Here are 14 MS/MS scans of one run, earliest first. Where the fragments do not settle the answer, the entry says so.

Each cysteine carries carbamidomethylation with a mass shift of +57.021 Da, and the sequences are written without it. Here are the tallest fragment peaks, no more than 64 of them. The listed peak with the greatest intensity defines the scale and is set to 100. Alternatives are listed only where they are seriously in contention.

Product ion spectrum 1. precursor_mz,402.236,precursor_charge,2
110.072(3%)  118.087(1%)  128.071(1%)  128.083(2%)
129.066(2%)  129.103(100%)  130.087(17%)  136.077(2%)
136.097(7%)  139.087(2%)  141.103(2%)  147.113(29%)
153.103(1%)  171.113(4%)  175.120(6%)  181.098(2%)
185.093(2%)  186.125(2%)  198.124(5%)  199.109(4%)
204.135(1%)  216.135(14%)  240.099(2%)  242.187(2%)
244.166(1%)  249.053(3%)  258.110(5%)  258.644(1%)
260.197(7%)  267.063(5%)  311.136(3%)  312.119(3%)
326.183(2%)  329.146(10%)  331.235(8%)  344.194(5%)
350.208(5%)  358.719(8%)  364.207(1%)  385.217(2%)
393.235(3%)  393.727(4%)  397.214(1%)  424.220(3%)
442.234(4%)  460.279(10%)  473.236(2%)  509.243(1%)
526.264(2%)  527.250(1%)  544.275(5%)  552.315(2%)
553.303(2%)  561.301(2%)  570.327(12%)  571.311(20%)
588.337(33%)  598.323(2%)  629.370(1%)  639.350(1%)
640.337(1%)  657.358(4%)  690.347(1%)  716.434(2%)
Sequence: SKQEALK
Probability: 0.99
Calculated monoisotopic mass: 802.4549 Da | Matched intensity: 83% | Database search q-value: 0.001
Assigned peaks:
m/z 129.103: y1-H2O
m/z 130.087: y1-NH3
m/z 147.113: y1
m/z 198.124: b2-H2O
m/z 199.109: b2-NH3
m/z 216.135: b2
m/z 240.099: QE-H2O internal
m/z 242.187: y2-H2O
m/z 258.110: QE internal
m/z 260.197: y2
m/z 311.136: QEA-H2O internal
m/z 326.183: b3-H2O
m/z 329.146: QEA internal
m/z 331.235: y3
m/z 344.194: b3
m/z 350.208: y6-NH3^2
m/z 358.719: y6^2
m/z 393.235: precursor-H2O^2
m/z 393.727: precursor-NH3^2
m/z 442.234: QEAL internal
m/z 460.279: y4
m/z 473.236: b4
m/z 526.264: b5-H2O
m/z 527.250: b5-NH3
m/z 544.275: b5
m/z 570.327: y5-H2O
m/z 571.311: y5-NH3
m/z 588.337: y5
m/z 639.350: b6-H2O
m/z 640.337: b6-NH3
m/z 657.358: b6
m/z 716.434: y6

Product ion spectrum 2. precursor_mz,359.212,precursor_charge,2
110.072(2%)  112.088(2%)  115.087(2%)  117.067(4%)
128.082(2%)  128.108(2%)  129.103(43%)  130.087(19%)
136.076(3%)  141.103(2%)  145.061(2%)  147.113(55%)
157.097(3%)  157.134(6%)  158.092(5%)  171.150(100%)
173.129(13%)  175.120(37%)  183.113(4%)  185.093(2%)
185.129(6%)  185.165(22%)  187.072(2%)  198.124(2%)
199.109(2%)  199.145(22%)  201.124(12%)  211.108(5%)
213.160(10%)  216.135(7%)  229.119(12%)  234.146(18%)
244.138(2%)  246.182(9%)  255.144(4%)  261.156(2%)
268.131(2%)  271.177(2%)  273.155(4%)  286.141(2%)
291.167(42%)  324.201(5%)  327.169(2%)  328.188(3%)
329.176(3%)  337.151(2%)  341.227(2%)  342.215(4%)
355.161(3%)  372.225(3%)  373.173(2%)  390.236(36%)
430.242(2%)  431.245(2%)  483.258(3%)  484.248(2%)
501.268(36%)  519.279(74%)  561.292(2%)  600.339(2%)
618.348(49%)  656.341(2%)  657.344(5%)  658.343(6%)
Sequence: VVEVGSK
Probability: 0.95
Calculated monoisotopic mass: 716.4069 Da | Matched intensity: 75% | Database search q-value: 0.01
Assigned peaks:
m/z 117.067: GS-CO internal
m/z 129.103: y1-H2O
m/z 130.087: y1-NH3
m/z 145.061: GS internal
m/z 147.113: y1
m/z 157.097: VG internal
m/z 171.150: a2
m/z 199.145: b2
m/z 201.124: VE-CO internal
m/z 211.108: VE-H2O internal
m/z 216.135: y2-H2O
m/z 229.119: VE internal
m/z 234.146: y2
m/z 268.131: EVG-H2O internal
m/z 273.155: y3-H2O
m/z 286.141: EVG internal
m/z 291.167: y3
m/z 328.188: b3
m/z 372.225: y4-H2O
m/z 373.173: EVGS internal
m/z 390.236: y4
m/z 501.268: y5-H2O
m/z 519.279: y5
m/z 600.339: y6-H2O
m/z 618.348: y6

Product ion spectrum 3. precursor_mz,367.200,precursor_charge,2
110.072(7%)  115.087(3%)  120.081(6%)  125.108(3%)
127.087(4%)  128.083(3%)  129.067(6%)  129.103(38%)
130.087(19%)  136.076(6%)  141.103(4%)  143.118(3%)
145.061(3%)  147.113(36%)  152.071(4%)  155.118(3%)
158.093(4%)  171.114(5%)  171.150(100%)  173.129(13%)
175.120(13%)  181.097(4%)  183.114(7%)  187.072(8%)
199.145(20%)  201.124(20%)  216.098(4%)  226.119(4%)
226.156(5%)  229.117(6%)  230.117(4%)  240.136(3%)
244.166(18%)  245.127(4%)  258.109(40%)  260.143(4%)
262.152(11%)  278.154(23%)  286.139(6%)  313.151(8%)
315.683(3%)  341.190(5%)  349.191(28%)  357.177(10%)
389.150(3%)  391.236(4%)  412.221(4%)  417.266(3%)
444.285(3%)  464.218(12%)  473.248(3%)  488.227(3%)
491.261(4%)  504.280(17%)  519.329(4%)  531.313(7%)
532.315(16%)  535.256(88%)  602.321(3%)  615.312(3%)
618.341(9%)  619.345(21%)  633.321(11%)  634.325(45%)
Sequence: VVADAMK
Probability: 0.95
Calculated monoisotopic mass: 732.3840 Da | Matched intensity: 61% | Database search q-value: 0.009
Assigned peaks:
m/z 129.103: y1-H2O
m/z 130.087: y1-NH3
m/z 143.118: VA-CO internal
m/z 147.113: y1
m/z 171.114: VA internal
m/z 171.150: a2
m/z 187.072: AD internal
m/z 199.145: b2
m/z 258.109: ADA internal
m/z 260.143: y2-H2O
m/z 278.154: y2
m/z 286.139: VAD internal
m/z 349.191: y3
m/z 357.177: VADA internal
m/z 389.150: ADAM internal
m/z 464.218: y4
m/z 535.256: y5
m/z 634.325: y6

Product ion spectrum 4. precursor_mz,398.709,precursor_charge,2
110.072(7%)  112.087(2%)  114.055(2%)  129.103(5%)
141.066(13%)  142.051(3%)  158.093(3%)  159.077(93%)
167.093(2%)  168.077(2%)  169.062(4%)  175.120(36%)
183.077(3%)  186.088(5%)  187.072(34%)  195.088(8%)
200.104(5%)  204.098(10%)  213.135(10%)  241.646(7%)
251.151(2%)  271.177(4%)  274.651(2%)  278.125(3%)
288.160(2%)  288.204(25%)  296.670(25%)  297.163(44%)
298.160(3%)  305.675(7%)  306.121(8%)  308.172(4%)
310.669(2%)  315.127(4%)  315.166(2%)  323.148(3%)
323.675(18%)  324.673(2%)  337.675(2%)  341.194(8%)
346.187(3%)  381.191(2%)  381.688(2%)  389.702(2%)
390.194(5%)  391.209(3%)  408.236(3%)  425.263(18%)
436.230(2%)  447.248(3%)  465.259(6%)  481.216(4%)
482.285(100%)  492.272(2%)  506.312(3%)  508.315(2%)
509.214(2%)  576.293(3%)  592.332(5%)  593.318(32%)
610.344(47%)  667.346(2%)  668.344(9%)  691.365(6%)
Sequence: GAQDHLR
Probability: 0.95
Calculated monoisotopic mass: 795.3987 Da | Matched intensity: 17% | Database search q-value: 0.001
Assigned peaks:
m/z 110.072: imm. H
m/z 112.087: imm. R-NH3
m/z 158.093: y1-NH3
m/z 175.120: y1
m/z 271.177: y2-NH3
m/z 288.204: y2
m/z 389.702: precursor-H2O^2
m/z 390.194: precursor-NH3^2
m/z 408.236: y3-NH3
m/z 425.263: y3
m/z 481.216: a5
m/z 509.214: b5
m/z 668.344: y5

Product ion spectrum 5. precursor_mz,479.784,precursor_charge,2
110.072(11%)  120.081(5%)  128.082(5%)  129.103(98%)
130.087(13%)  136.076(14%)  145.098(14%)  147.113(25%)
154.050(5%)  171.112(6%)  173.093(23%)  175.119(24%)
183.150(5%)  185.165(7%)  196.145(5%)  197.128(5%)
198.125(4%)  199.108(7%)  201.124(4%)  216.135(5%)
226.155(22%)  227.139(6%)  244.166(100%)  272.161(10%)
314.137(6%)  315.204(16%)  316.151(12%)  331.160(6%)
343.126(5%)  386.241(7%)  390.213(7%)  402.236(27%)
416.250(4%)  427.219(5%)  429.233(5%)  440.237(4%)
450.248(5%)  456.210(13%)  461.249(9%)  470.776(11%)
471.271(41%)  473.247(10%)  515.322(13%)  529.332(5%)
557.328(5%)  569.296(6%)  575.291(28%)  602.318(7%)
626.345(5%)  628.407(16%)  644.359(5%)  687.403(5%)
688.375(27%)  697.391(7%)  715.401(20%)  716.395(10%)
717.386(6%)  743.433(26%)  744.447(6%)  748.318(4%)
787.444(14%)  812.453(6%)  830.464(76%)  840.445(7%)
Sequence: KSVLTDAPK
Probability: 0.75
Other contenders: none of these [0.25]
Assigned peaks:
m/z 129.103: y1-H2O
m/z 130.087: y1-NH3
m/z 147.113: y1
m/z 198.125: b2-H2O
m/z 199.108: b2-NH3
m/z 216.135: b2
m/z 226.155: y2-H2O
m/z 227.139: y2-NH3
m/z 244.166: y2
m/z 315.204: b3
m/z 429.233: VLTD internal
m/z 470.776: precursor-H2O^2
m/z 471.271: precursor-NH3^2
m/z 529.332: b5
m/z 644.359: b6
m/z 687.403: a7
m/z 697.391: b7-H2O
m/z 715.401: b7
m/z 743.433: y7
m/z 812.453: b8
m/z 830.464: y8

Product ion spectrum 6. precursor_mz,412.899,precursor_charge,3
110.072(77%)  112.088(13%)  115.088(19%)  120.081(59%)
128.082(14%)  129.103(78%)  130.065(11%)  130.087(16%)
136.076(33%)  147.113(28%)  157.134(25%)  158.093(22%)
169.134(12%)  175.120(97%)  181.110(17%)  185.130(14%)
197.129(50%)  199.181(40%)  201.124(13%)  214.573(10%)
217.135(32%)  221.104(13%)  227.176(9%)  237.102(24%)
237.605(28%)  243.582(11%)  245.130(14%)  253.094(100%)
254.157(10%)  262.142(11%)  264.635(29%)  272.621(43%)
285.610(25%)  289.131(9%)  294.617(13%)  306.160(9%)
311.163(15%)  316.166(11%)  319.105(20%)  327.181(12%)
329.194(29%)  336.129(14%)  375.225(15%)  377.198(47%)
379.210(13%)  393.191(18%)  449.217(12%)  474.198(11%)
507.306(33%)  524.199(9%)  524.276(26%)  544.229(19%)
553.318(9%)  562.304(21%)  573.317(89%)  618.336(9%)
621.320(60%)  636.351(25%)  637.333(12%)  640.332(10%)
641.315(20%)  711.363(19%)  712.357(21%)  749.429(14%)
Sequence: MKEVLEGFRK
Probability: 0.99
Calculated monoisotopic mass: 1235.6696 Da | Matched intensity: 21% | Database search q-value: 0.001
Assigned peaks:
m/z 112.088: imm. R-NH3
m/z 120.081: imm. F
m/z 129.103: y1-H2O
m/z 130.087: y1-NH3
m/z 147.113: y1
m/z 217.135: y3-NH3^2
m/z 254.157: y4^2
m/z 375.225: y6^2
m/z 507.306: y4
m/z 553.318: y9^2
m/z 618.336: y5-H2O
m/z 636.351: y5
m/z 749.429: y6

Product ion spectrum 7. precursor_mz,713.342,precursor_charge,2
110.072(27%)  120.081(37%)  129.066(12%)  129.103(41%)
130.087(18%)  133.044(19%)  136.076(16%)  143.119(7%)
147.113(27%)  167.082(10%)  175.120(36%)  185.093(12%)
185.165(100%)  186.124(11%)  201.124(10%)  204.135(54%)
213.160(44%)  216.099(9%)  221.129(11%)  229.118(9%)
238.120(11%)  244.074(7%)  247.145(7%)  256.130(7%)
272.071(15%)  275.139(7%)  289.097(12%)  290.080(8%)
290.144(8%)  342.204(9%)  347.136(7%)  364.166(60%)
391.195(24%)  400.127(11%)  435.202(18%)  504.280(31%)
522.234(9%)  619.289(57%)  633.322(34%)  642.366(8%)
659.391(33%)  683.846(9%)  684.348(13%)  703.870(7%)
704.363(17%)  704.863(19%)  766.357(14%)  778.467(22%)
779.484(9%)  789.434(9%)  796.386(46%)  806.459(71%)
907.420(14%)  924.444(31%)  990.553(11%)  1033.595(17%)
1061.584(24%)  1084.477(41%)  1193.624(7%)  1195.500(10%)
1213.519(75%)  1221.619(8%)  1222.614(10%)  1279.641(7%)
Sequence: LVECQYELTDR
Probability: 0.99
Calculated monoisotopic mass: 1424.6606 Da | Matched intensity: 39% | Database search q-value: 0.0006
Assigned peaks:
m/z 133.044: imm. C(cam)
m/z 136.076: imm. Y
m/z 175.120: y1
m/z 185.165: a2
m/z 213.160: b2
m/z 290.144: y2
m/z 342.204: b3
m/z 391.195: y3
m/z 504.280: y4
m/z 633.322: y5
m/z 796.386: y6
m/z 907.420: y7-NH3
m/z 924.444: y7
m/z 1084.477: y8
m/z 1195.500: y9-H2O
m/z 1213.519: y9

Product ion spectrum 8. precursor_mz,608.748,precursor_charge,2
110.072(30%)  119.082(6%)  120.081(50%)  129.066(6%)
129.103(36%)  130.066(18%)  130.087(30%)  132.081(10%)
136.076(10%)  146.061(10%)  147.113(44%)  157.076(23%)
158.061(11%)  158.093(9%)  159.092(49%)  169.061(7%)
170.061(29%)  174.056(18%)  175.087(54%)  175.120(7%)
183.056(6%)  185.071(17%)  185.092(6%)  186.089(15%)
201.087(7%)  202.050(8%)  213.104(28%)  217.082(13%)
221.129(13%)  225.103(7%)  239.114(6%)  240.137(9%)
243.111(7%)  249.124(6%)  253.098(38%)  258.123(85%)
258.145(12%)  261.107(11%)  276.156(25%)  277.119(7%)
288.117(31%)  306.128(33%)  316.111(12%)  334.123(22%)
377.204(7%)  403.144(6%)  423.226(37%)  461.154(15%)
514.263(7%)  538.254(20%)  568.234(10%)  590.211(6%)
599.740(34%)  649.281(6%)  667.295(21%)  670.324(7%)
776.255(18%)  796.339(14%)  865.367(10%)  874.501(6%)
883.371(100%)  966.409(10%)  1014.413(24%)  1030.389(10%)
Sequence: WM[Oxidation]SEEDFEK
Probability: 0.98
Calculated monoisotopic mass: 1215.4754 Da | Matched intensity: 51% | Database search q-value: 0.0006
Assigned peaks:
m/z 120.081: imm. F
m/z 129.103: y1-H2O
m/z 130.087: y1-NH3
m/z 147.113: y1
m/z 159.092: imm. W
m/z 217.082: SE internal
m/z 249.124: FE-CO internal
m/z 258.145: y2-H2O
m/z 276.156: y2
m/z 277.119: FE internal
m/z 306.128: a2
m/z 316.111: b2-H2O
m/z 334.123: b2
m/z 403.144: b3-H2O
m/z 423.226: y3
m/z 461.154: SEED internal
m/z 538.254: y4
m/z 599.740: precursor-H2O^2
m/z 649.281: y5-H2O
m/z 667.295: y5
m/z 776.255: b6-H2O
m/z 796.339: y6
m/z 865.367: y7-H2O
m/z 883.371: y7
m/z 966.409: y8-CH4SO

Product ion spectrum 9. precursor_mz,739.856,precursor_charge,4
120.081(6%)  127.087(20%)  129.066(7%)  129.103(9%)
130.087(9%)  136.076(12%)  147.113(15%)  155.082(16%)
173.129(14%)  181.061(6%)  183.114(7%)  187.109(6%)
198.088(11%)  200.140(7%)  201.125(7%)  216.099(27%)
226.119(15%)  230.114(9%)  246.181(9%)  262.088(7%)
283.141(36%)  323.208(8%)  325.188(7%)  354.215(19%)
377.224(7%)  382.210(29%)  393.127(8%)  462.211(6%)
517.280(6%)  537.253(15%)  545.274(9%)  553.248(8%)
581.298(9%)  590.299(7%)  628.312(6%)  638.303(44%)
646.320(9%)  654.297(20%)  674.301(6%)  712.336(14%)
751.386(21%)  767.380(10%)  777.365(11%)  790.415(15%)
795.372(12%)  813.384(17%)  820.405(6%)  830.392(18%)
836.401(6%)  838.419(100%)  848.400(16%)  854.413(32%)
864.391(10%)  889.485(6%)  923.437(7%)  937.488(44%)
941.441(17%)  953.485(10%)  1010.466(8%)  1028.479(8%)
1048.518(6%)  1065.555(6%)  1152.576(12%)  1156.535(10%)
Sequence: GPQVYTMAPPKEEM[Oxidation]TQSQVSITCMVK
Probability: 0.98
Calculated monoisotopic mass: 2955.3850 Da | Matched intensity: 73% | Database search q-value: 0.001
Assigned peaks:
m/z 127.087: a2
m/z 129.103: y1-H2O
m/z 130.087: y1-NH3
m/z 136.076: imm. Y
m/z 147.113: y1
m/z 155.082: b2
m/z 173.129: SI-CO internal
m/z 183.114: SI-H2O internal
m/z 187.109: VS internal
m/z 198.088: QS-H2O internal
m/z 201.125: SI internal
m/z 216.099: QS internal
m/z 226.119: PQ internal
m/z 230.114: TQ internal
m/z 246.181: y2
m/z 262.088: TC internal
m/z 283.141: b3
m/z 323.208: PPK internal
m/z 325.188: PQV internal
m/z 354.215: a4
m/z 377.224: y3
m/z 382.210: b4
m/z 393.127: TCM internal
m/z 517.280: a5
m/z 537.253: y4
m/z 545.274: b5
m/z 581.298: PPKEE internal
m/z 628.312: b6-H2O
m/z 638.303: y5
m/z 646.320: b6
m/z 751.386: y6
m/z 777.365: b7
m/z 820.405: y7-H2O
m/z 830.392: b8-H2O
m/z 838.419: y7
m/z 848.400: b8
m/z 937.488: y8
m/z 1010.466: b18^2
m/z 1048.518: y9-NH3
m/z 1065.555: y9
m/z 1152.576: y10

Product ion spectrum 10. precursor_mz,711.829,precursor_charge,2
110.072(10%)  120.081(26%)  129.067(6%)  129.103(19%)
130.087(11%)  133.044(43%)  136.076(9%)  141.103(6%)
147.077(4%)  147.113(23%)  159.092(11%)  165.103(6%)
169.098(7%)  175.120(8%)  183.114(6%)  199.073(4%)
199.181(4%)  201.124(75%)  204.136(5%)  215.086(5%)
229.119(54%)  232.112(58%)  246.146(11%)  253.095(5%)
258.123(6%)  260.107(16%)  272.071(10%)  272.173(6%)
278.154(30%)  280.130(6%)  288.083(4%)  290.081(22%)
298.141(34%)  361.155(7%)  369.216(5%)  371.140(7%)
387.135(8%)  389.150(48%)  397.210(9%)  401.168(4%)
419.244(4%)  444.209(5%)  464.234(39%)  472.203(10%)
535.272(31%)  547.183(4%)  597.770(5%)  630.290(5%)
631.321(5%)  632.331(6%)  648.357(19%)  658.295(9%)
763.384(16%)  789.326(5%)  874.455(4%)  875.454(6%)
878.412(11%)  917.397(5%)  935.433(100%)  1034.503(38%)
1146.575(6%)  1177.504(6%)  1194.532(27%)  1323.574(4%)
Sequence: VECVGDDIAWMK
Probability: 0.99
Calculated monoisotopic mass: 1421.6319 Da | Matched intensity: 74% | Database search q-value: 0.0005
Assigned peaks:
m/z 129.103: y1-H2O
m/z 130.087: y1-NH3
m/z 133.044: imm. C(cam)
m/z 147.113: y1
m/z 159.092: imm. W
m/z 201.124: a2
m/z 229.119: b2
m/z 232.112: CV-CO internal
m/z 258.123: AW internal
m/z 260.107: CV internal
m/z 272.071: EC-H2O internal
m/z 278.154: y2
m/z 288.083: GDD internal
m/z 290.081: EC internal
m/z 361.155: a3
m/z 371.140: b3-H2O
m/z 389.150: b3
m/z 401.168: GDDI internal
m/z 464.234: y3
m/z 535.272: y4
m/z 597.770: y10^2
m/z 648.357: y5
m/z 763.384: y6
m/z 878.412: y7
m/z 935.433: y8
m/z 1034.503: y9
m/z 1177.504: y10-NH3
m/z 1194.532: y10
m/z 1323.574: y11

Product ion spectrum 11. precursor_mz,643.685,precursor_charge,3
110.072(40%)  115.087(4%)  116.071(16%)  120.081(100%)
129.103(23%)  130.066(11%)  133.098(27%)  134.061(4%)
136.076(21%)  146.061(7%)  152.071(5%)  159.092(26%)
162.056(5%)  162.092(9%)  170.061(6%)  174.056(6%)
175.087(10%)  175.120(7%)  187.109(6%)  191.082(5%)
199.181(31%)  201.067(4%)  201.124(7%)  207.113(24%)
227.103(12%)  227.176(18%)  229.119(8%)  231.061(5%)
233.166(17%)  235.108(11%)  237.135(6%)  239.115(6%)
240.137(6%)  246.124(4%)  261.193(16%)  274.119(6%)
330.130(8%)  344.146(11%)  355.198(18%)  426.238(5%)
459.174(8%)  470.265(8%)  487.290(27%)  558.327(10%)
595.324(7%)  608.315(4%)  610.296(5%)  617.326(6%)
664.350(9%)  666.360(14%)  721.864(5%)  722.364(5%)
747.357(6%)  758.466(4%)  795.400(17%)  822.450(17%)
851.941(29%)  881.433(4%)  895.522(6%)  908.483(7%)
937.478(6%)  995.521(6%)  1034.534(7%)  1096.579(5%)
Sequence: LLLFDRHPDGVASVSFR
Probability: 0.99
Calculated monoisotopic mass: 1928.0268 Da | Matched intensity: 47% | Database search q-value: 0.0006
Assigned peaks:
m/z 110.072: imm. H
m/z 120.081: imm. F
m/z 175.120: y1
m/z 187.109: SV internal
m/z 199.181: a2
m/z 207.113: SF-CO internal
m/z 227.176: b2
m/z 235.108: SF internal
m/z 595.324: y5
m/z 664.350: y12^2
m/z 666.360: y6
m/z 721.864: y13^2
m/z 722.364: y13^2+i
m/z 758.466: b6
m/z 795.400: y14^2
m/z 822.450: y8
m/z 851.941: y15^2
m/z 895.522: b7
m/z 908.483: y16^2
m/z 937.478: y9
m/z 1034.534: y10

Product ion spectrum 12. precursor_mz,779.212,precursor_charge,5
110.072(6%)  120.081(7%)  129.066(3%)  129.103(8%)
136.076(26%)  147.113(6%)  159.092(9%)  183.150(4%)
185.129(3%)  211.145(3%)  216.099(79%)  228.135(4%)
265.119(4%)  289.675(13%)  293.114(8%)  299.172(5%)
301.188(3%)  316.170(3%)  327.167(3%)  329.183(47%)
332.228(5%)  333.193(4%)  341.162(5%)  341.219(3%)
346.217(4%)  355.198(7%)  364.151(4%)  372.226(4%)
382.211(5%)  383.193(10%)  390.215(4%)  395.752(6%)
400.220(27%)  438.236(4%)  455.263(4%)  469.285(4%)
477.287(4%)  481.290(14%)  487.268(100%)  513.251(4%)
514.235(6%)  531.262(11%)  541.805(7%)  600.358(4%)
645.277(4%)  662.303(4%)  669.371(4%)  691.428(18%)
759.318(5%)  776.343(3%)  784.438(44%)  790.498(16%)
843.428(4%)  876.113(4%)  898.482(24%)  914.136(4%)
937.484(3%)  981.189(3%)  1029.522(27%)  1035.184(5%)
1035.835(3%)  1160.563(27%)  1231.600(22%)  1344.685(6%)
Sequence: RPAGVPLVYEALSWQHGVFVGAAMRSEATAAAEHKGK
Probability: 0.90
Calculated monoisotopic mass: 3891.0002 Da | Matched intensity: 28% | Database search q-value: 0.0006
Assigned peaks:
m/z 110.072: imm. H
m/z 120.081: imm. F
m/z 129.103: y1-H2O
m/z 136.076: imm. Y
m/z 147.113: y1
m/z 159.092: imm. W
m/z 228.135: AGV internal
m/z 289.675: b6^2
m/z 299.172: VGAA internal
m/z 332.228: y3
m/z 346.217: b7^2
m/z 364.151: YEA internal
m/z 395.752: b8^2
m/z 469.285: y4
m/z 477.287: b9^2
m/z 481.290: b5
m/z 541.805: b10^2
m/z 669.371: y6
m/z 691.428: b7
m/z 790.498: b8
m/z 843.428: y17^2
m/z 876.113: y25^3
m/z 898.482: b25^3
m/z 937.484: y27^3

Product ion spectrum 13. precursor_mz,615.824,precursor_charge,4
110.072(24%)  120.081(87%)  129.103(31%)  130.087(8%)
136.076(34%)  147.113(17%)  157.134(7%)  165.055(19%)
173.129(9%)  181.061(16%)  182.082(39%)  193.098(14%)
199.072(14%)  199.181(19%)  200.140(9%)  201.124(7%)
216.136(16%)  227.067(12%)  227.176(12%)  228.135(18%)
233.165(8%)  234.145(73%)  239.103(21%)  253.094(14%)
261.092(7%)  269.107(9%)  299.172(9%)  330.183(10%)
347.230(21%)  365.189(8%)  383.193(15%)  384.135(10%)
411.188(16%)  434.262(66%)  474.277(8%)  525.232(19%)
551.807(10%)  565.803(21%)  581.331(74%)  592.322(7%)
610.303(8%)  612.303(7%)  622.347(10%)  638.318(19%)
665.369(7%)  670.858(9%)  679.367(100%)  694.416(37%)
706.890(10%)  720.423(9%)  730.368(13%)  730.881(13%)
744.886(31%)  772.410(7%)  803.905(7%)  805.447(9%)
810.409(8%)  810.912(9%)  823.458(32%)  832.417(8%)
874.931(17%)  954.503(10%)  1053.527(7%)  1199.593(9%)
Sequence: EDALNLKGLGHINMMELFSISK
Probability: 0.90
Calculated monoisotopic mass: 2459.2553 Da | Matched intensity: 66% | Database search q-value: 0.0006
Assigned peaks:
m/z 110.072: imm. H
m/z 120.081: imm. F
m/z 129.103: y1-H2O
m/z 130.087: y1-NH3
m/z 147.113: y1
m/z 173.129: SI-CO internal
m/z 200.140: LN-CO internal
m/z 201.124: SI internal
m/z 216.136: y2-H2O
m/z 227.067: b2-H2O
m/z 228.135: LN internal
m/z 234.145: y2
m/z 261.092: ME internal
m/z 299.172: ALN internal
m/z 347.230: y3
m/z 411.188: b4-H2O
m/z 434.262: y4
m/z 525.232: b5-H2O
m/z 565.803: b11-H2O^2
m/z 581.331: y5
m/z 622.347: b12-H2O^2
m/z 638.318: b6-H2O
m/z 679.367: b13-H2O^2
m/z 694.416: y6
m/z 744.886: b14-H2O^2
m/z 805.447: y7-H2O
m/z 823.458: y7
m/z 874.931: b16-H2O^2
m/z 954.503: y8
m/z 1199.593: y10

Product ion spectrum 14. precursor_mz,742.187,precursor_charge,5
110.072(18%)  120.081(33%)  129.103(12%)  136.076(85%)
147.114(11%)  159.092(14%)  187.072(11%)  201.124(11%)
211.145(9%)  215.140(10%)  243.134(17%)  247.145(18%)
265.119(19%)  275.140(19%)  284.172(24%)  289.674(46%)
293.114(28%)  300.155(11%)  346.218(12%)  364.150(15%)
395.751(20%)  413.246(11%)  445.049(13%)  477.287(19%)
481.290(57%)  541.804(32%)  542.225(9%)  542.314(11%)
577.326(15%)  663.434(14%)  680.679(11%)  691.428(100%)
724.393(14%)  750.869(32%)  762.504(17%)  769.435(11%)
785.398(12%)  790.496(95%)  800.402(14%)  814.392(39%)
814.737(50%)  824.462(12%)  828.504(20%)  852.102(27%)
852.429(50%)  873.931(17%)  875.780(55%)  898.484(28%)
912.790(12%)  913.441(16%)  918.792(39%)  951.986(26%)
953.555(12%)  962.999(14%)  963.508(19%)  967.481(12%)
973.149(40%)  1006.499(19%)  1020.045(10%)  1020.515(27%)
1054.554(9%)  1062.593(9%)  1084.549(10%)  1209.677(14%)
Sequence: RPAGVPLVYEALSWQHGVFVGAAMRSEATAAAEHK
Probability: 0.99
Calculated monoisotopic mass: 3705.8838 Da | Matched intensity: 78% | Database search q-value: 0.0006
Assigned peaks:
m/z 110.072: imm. H
m/z 120.081: imm. F
m/z 129.103: y1-H2O
m/z 136.076: imm. Y
m/z 147.114: y1
m/z 159.092: imm. W
m/z 201.124: LS internal
m/z 211.145: PL internal
m/z 243.134: y7^3
m/z 247.145: VF internal
m/z 265.119: YE-CO internal
m/z 284.172: y2
m/z 289.674: b6^2
m/z 293.114: YE internal
m/z 346.218: b7^2
m/z 364.150: YEA internal
m/z 395.751: b8^2
m/z 477.287: b9^2
m/z 481.290: b5
m/z 541.804: b10^2
m/z 577.326: b11^2
m/z 663.434: a7
m/z 680.679: y20^3
m/z 691.428: b7
m/z 750.869: y15^2
m/z 762.504: a8
m/z 785.398: y22^3
m/z 790.496: b8
m/z 800.402: y16^2
m/z 814.392: y23^3
m/z 852.102: y24^3
m/z 852.429: y24^3+i
m/z 873.931: y17^2
m/z 875.780: y25^3
m/z 898.484: b25^3
m/z 918.792: y26^3
m/z 951.986: y19^2
m/z 953.555: b9
m/z 973.149: y27^3
m/z 1020.515: y20^2
m/z 1054.554: b19^2
m/z 1084.549: y21^2

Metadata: Species of origin: Homo sapiens. Proteolysis: trypsin. Mass spectrometer Q Exactive, fragmentation HCD.